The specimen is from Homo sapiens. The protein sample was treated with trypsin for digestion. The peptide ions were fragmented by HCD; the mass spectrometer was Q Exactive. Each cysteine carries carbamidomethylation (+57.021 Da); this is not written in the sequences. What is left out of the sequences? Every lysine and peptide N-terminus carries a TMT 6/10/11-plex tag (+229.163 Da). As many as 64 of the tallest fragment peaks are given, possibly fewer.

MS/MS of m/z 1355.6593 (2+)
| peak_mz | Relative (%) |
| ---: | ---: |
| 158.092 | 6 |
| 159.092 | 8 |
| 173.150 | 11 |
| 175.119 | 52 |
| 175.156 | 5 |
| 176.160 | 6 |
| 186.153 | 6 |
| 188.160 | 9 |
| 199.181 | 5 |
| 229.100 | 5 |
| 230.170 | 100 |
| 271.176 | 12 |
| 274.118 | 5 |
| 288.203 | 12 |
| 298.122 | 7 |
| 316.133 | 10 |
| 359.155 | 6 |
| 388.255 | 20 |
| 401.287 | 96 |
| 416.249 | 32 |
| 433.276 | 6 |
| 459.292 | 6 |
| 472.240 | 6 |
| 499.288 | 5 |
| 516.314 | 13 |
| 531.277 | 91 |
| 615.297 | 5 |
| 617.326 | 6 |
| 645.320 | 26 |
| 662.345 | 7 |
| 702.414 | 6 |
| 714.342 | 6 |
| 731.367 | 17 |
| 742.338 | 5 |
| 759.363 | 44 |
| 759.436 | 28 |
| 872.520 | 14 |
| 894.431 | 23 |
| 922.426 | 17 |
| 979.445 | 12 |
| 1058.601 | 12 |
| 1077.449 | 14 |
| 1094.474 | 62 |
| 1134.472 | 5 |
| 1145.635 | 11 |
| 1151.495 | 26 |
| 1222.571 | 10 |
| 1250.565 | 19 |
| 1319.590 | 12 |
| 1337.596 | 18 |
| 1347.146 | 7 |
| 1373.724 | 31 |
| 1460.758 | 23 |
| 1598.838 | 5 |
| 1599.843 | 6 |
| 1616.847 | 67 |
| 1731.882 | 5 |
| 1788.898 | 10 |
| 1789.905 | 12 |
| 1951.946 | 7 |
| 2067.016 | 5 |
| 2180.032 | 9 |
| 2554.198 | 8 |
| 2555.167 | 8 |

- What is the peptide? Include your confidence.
  1. WDNNYGDGVSPMSWIGSVDILR (firm)

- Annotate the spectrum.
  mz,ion
158.092,y1-NH3
159.092,W immonium
175.119,y1
229.100,PM internal
230.170,tag ion
271.176,y2-NH3
274.118,SW internal
288.203,y2
298.122,SPM-H2O internal
316.133,SPM internal
359.155,DGVS internal
388.255,a1
401.287,y3
416.249,b1
499.288,y4-NH3
516.314,y4
531.277,b2
615.297,PMSWI internal
617.326,a3
645.320,b3
702.414,y6
731.367,a4
742.338,b4-NH3
759.363,b4
759.436,y7
872.520,y8
894.431,a5
922.426,b5
979.445,b6
1058.601,y9
1077.449,b7-NH3
1094.474,b7
1134.472,b8-NH3
1145.635,y10
1151.495,b8
1222.571,a9
1250.565,b9
1319.590,b10-H2O
1337.596,b10
1347.146,prec-NH3++
1373.724,y12
1460.758,y13
1598.838,y15-H2O
1599.843,y15-H2O iso1
1616.847,y15
1731.882,y16
1788.898,y17
1789.905,y17 iso1
1951.946,y18
2180.032,y20

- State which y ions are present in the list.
  y1, y2, y3, y4, y6, y7, y8, y9, y10, y12, y13, y15, y16, y17, y18 and y20.